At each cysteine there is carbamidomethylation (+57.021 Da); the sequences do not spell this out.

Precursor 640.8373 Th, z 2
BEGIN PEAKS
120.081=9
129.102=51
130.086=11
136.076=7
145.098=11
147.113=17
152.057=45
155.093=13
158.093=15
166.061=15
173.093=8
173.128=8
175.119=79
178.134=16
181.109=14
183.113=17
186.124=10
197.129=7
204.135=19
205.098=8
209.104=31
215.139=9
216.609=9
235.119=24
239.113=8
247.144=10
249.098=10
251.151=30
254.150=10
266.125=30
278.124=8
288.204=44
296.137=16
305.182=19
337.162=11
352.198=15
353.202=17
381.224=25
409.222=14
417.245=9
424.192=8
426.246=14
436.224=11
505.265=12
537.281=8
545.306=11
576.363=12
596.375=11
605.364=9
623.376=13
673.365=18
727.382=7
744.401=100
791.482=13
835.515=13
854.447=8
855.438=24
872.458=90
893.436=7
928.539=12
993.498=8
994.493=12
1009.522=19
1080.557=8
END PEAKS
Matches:
1) ISAHQAQQELR | 0.99
PTMs: none; Elemental formula: C53H89N19O18; Calculated mass: 1279.6633 Da; Bond coverage: 9 of 10; Protein match: Bifunctional aspartokinase/homoserine dehydrogenase (metL, B4F180); Position in protein: 72-82
Ions assigned:
BEGIN PEAKS
120.081=9 "unknown"
129.102=51 "unknown"
130.086=11 "unknown"
136.076=7 "unknown"
145.098=11 "unknown"
147.113=17 "unknown"
152.057=45 "unknown"
155.093=13 "unknown"
158.093=15 "y(1)-NH3"
166.061=15 "unknown"
173.093=8 "unknown"
173.128=8 "a(2)"
175.119=79 "y(1)"
178.134=16 "unknown"
181.109=14 "int. AH-CO"
183.113=17 "b(2)-H2O"
186.124=10 "unknown"
197.129=7 "unknown"
204.135=19 "unknown"
205.098=8 "unknown"
209.104=31 "int. AH"
215.139=9 "unknown"
216.609=9 "unknown"
235.119=24 "unknown"
239.113=8 "unknown"
247.144=10 "unknown"
249.098=10 "unknown"
251.151=30 "unknown"
254.150=10 "b(3)-H2O"
266.125=30 "int. HQ"
278.124=8 "int. SAH-H2O"
288.204=44 "y(2)"
296.137=16 "int. SAH"
305.182=19 "unknown"
337.162=11 "int. AHQ"
352.198=15 "unknown"
353.202=17 "unknown"
381.224=25 "a(4)"
409.222=14 "b(4)"
417.245=9 "y(3)"
424.192=8 "int. SAHQ"
426.246=14 "unknown"
436.224=11 "unknown"
505.265=12 "y(8)^2"
537.281=8 "b(5)"
545.306=11 "y(4)"
576.363=12 "unknown"
596.375=11 "unknown"
605.364=9 "unknown"
623.376=13 "unknown"
673.365=18 "y(5)"
727.382=7 "y(6)-NH3"
744.401=100 "y(6)"
791.482=13 "unknown"
835.515=13 "unknown"
854.447=8 "y(7)-H2O"
855.438=24 "y(7)-NH3"
872.458=90 "y(7)"
893.436=7 "unknown"
928.539=12 "unknown"
993.498=8 "unknown"
994.493=12 "unknown"
1009.522=19 "y(8)"
1080.557=8 "y(9)"
END PEAKS

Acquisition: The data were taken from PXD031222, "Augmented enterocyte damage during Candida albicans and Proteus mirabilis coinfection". Species in the dataset: Candida albicans and Proteus mirabilis HI4320. Conditions of this sample: strain: HI4320; medium: KBM cell culture medium; treatment: none (unconditioned medium); time: 5 h. Digestion was done with trypsin. What were the spectra measured on? Q Exactive HF.